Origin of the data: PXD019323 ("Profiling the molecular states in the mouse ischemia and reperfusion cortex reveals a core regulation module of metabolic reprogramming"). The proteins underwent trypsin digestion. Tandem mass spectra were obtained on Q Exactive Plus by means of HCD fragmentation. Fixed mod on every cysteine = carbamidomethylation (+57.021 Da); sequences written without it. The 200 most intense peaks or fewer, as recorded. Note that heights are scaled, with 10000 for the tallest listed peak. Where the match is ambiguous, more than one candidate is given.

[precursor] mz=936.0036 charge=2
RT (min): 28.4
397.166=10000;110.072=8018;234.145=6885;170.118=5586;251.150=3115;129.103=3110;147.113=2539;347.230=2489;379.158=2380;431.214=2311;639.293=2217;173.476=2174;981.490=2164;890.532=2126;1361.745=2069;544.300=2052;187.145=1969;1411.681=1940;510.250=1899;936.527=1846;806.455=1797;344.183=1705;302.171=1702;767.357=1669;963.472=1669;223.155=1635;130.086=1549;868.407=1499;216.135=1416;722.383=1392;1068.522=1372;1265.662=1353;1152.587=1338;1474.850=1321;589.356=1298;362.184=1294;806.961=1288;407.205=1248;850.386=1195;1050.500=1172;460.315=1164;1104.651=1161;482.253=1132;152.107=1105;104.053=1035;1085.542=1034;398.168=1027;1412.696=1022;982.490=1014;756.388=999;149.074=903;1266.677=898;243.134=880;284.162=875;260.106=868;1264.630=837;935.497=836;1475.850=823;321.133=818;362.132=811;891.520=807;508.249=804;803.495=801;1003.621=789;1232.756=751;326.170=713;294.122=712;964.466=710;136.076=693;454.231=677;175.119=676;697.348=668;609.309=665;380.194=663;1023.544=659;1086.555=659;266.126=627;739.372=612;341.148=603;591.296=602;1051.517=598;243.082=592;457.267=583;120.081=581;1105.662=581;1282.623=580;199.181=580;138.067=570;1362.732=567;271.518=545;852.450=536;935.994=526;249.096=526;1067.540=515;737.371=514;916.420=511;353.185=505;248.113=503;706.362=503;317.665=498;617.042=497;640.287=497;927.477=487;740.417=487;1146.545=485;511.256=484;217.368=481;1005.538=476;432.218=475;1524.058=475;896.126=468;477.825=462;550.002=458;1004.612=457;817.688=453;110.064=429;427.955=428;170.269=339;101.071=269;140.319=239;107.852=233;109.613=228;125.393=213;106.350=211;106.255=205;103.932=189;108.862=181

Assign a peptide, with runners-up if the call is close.
MQHLEQTLSK[hydroxyisobutyryl]ELISK
Conf.: 0.90
Could also be: none in contention

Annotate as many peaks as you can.
101.071 imm(Q), 104.053 imm(M), 110.072 imm(H), 129.103 y1-H2O, 130.086 y1-NH3, 147.113 y1, 216.135 y2-H2O, 223.155 int HL-CO, 234.145 y2, 243.082 b2-NH3, 243.134 int LE, 251.150 int HL, 260.106 b2, 266.126 int QH, 284.162 int SK[hydroxyisobutyryl]-H2O, 302.171 int SK[hydroxyisobutyryl], 326.170 int K[hydroxyisobutyryl]E-H2O, 344.183 int K[hydroxyisobutyryl]E, 347.230 y3, 362.184 int HLE-H2O, 379.158 b3-H2O, 380.194 int HLE, 397.166 b3, 398.168 b3+i, 431.214 int SK[hydroxyisobutyryl]E, 432.218 int SK[hydroxyisobutyryl]E+i, 457.267 int K[hydroxyisobutyryl]EL, 460.315 y4, 482.253 a4, 508.249 int QHLE, 510.250 b4, 511.256 b4+i, 544.300 int LSK[hydroxyisobutyryl]E, 589.356 y5, 639.293 b5, 697.348 b11-H2O^2, 706.362 b11^2, 767.357 b6, 803.495 y6, 806.455 y13^2, 806.961 y13^2+i, 850.386 b7-H2O, 868.407 b7, 890.532 y7, 927.477 precursor-NH3^2, 963.472 b8-H2O, 981.490 b8, 982.490 b8+i, 1003.621 y8, 1050.500 b9-H2O, 1068.522 b9, 1104.651 y9, 1105.662 y9+i, 1264.630 b10-H2O, 1282.623 b10, 1361.745 y11, 1411.681 b11, 1412.696 b11+i, 1474.850 y12, 1475.850 y12+i

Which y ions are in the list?
y1, y2, y3, y4, y5, y6, y7, y8, y9, y11, y12 and y13.

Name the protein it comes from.
Alpha-1-antitrypsin 1-1 (Serpina1a, P07758), residues 278 to 292; the same sequence is also encoded elsewhere (other genes: 2).

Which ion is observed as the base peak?
The identity of the m/z 397.166 peak is b3: the first 3 residues (MQH), charge 1+.